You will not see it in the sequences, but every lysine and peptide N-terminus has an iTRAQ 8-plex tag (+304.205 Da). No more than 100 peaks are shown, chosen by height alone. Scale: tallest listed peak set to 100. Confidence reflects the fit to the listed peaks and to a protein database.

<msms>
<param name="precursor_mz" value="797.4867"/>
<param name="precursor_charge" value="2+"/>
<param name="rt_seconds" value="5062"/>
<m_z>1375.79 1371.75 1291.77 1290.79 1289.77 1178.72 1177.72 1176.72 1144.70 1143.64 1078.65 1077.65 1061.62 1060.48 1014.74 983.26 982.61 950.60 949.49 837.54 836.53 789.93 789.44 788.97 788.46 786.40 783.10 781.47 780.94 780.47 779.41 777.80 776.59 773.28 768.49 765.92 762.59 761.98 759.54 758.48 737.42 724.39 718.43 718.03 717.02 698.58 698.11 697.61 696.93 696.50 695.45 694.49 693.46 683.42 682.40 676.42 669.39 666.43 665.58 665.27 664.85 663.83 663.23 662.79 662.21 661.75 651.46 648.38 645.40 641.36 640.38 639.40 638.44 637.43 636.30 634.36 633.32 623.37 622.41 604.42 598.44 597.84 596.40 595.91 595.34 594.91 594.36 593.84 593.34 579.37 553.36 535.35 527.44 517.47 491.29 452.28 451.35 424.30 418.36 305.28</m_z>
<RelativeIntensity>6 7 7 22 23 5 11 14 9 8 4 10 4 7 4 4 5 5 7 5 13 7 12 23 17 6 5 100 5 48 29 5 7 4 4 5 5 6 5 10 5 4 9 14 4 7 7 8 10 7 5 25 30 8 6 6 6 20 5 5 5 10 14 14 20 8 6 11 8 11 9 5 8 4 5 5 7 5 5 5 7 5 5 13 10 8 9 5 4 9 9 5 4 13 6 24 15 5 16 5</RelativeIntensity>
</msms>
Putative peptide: LVQLGQAEK
Conf.: confident
Molecular formula: C57[13C]14H124N18[15N]2O20
Theoretical neutral mass: 1592.9711 Da
Backbone bonds with an ion: 8 of 8
Protein match: Ubiquinone biosynthesis protein COQ9, mitochondrial (Coq9, Q68FT1)
Protein positions: 161-169
Neutral mass: 1592.959 Da
Residues the ladder does not order: none
Peak identities: 418.36 is b1; 451.35 is y1; 517.47 is b2; 645.40 is b3; 651.46 is y3; 758.48 is b4; 759.54 is b4 isotope; 779.41 is y4; 788.46 is precursor-H2O++; 836.53 is y5; 837.54 is y5 isotope; 1014.74 is b7; 1077.65 is y7; 1078.65 is y7 isotope; 1143.64 is b8; 1176.72 is y8; 1177.72 is y8 isotope

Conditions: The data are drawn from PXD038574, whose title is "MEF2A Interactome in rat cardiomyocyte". Sample species: Rattus norvegicus. The sample: strain: Sprague Dawley; material: primary neonatal cardiomyocytes; treatment: anti-Flag immunoprecipitation; medium: DMEM/F12 with 10% fetal bovine serum; mixed conditions: 3 Flag-MEF2A transfected and 3 non-transfected control IPs. enzyme=trypsin. The measurements used Orbitrap Fusion as the mass spectrometer and CID for fragmentation. The fragment scans are low resolution (about ±0.5 m/z).